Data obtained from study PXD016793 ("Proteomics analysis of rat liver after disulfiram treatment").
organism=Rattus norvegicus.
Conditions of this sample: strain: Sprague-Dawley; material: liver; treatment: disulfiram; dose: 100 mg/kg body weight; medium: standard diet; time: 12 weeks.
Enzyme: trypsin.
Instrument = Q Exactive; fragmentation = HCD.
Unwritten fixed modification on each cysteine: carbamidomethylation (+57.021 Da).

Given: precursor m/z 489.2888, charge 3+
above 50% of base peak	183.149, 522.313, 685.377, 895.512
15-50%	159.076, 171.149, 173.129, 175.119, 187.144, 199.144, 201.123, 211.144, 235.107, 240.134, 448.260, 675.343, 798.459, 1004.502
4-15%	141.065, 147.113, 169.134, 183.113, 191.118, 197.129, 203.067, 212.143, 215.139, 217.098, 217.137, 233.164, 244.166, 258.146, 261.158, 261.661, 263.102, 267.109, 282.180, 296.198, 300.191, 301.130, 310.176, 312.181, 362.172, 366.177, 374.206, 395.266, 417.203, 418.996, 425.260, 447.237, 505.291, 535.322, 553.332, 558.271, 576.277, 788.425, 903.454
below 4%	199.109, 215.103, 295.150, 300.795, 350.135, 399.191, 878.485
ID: GTVVTIPIYPLHR - 99%
Modified residues: none
Precursor error: -0.5 ppm
Backbone bonds with an ion: 9 of 12
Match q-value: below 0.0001
Species: Rattus norvegicus
Observed mass: 1464.845 Da
Interpreted peaks: y(1) +R = 175.119, y(2) +H = 312.181, y(3) +L = 425.260, y(4) +P = 522.313, y(4)^2 = 261.661, y(5) +Y = 685.377, y(6) +I = 798.459, y(7) +P = 895.512, y(7)^2 = 448.260, b(2) +GT = 159.076, b(3) +V = 258.146, y(2)-NH3 = 295.150, y(4)-NH3 = 505.291, y(7)-NH3 = 878.485, b(2)-H2O = 141.065, b(3)-H2O = 240.134, b(6)-H2O = 553.332, int. VV-CO = 171.149, int. TV-CO = 173.129, int. TV-H2O = 183.113, int. IP-CO = 183.149, int. TI-CO = 187.144, int. TI-H2O = 197.129, int. VV = 199.144, int. TV = 201.123, int. IP = 211.144, int. TI = 215.139, int. TVV-H2O = 282.180, int. TVV = 300.191, int. PIY = 374.206
Probably mixed in: FDSLTDLVEHYK, charge 3, m/z 489.58; its peaks: y(1) = 147.113, b(2) = 263.102, y(2) = 310.176, b(3) = 350.135, y(3) = 447.237, y(4) = 576.277, y(5) = 675.343, y(6) = 788.425, y(7) = 903.454, y(8) = 1004.502